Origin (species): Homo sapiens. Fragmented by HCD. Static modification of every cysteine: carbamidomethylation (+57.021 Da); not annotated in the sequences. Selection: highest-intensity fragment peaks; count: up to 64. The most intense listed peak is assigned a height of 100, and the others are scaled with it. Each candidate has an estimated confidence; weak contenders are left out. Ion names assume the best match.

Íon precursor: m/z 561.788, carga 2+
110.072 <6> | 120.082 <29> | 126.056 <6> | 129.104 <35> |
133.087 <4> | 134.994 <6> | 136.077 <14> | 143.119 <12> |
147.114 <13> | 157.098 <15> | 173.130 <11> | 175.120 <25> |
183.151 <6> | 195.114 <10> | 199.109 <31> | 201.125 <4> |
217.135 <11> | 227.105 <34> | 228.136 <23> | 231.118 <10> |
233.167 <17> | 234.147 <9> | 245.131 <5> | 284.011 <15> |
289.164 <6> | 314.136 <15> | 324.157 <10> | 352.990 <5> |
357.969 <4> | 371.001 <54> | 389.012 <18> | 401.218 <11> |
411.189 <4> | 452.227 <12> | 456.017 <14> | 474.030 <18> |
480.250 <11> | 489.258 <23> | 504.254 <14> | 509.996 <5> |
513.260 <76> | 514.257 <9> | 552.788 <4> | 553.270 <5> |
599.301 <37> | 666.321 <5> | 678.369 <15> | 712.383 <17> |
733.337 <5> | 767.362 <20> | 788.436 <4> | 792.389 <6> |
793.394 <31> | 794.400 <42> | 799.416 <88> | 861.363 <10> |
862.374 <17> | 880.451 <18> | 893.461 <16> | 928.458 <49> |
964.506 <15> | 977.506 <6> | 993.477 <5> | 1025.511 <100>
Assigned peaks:
y8+ 1025.511
y6+ 799.416
y8++ 513.260
y7+ 928.458
y4+ 599.301
int. PE 227.105
int. PE-CO 199.109
F immonium 120.082
y1+ 175.120
y5+ 712.383
int. PES 314.136
Y immonium 136.077
y8-H2O++ 504.254
y3+ 452.227
int. SI-CO 173.130
b2+ 195.114
b3+ 324.157
y2+ 289.164
precursor-NH3++ 553.270
int. SI 201.125
b4+ 411.189
Sequence: PPESIFYNR [0.99]
Modifications: none; Backbone bonds with an ion: 8 of 8; Protein: Muscle, skeletal receptor tyrosine-protein kinase (MUSK, O15146); Protein's organism: Homo sapiens; Stretches of unproven order: none